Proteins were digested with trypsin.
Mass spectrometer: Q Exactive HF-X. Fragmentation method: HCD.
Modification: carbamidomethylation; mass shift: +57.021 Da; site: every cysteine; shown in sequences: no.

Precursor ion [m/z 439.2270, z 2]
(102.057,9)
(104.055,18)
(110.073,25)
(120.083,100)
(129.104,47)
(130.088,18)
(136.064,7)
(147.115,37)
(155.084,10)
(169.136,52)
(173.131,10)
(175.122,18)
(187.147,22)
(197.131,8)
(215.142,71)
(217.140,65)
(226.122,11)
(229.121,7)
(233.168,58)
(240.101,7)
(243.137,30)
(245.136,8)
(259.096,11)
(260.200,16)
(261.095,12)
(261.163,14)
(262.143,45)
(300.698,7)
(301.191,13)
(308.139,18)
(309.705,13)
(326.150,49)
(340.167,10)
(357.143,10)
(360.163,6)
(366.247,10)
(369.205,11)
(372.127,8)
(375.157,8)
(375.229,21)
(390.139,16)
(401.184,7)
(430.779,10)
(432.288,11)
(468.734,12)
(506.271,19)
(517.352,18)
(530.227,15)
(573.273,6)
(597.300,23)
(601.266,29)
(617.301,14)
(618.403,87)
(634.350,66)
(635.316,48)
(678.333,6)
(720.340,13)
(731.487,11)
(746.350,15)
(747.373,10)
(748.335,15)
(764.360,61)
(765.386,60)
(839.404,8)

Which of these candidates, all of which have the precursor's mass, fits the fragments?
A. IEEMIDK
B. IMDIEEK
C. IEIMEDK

Option A. Ion types: b and y; matched: 7 for A, 4 for B and 5 for C.

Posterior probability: 99%
Peak identities:
- 102.057: immonium E
- 104.055: immonium M
- 129.104: y1-H2O
- 130.088: y1-NH3
- 147.115: y1
- 215.142: a2
- 243.137: b2
- 262.143: y2
- 360.163: int MID
- 372.127: int EEM-H2O
- 375.229: y3
- 390.139: int EEM
- 506.271: y4
- 617.301: y5-H2O
- 635.316: y5
- 746.350: y6-H2O
- 764.360: y6